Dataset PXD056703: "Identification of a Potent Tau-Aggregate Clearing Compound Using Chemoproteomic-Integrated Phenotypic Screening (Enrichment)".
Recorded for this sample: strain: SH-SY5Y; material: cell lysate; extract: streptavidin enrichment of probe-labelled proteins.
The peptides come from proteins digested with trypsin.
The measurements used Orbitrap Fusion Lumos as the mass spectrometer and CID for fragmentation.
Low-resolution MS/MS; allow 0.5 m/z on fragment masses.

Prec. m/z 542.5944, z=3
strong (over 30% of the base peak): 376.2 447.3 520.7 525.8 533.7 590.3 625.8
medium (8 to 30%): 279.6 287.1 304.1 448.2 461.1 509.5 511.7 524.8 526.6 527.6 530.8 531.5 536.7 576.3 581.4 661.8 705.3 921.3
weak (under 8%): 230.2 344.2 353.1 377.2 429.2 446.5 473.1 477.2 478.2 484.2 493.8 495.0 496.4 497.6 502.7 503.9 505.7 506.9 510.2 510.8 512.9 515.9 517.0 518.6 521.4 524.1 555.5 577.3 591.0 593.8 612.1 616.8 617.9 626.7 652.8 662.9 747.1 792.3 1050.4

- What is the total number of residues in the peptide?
  A total of 11 residues.

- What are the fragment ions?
  y1 376.2, y2 447.3, y3 576.3, y4 705.3, y4++ 353.1, y9++ 661.8, b2 304.1, b6 792.3, b7 921.3, b7++ 461.1, b8 1050.4, b8++ 525.8, b9++ 590.3, b10++ 625.8, y2-H2O 429.2, b2-NH3 287.1, b9-H2O++ 581.4, precursor-H2O+++ 536.7, y1 isotope 377.2, y2 isotope 448.2, y3 isotope 577.3

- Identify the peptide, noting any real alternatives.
  FRPDM[Oxidation]EEEEAK[TMT6plex]
P(correct): 0.99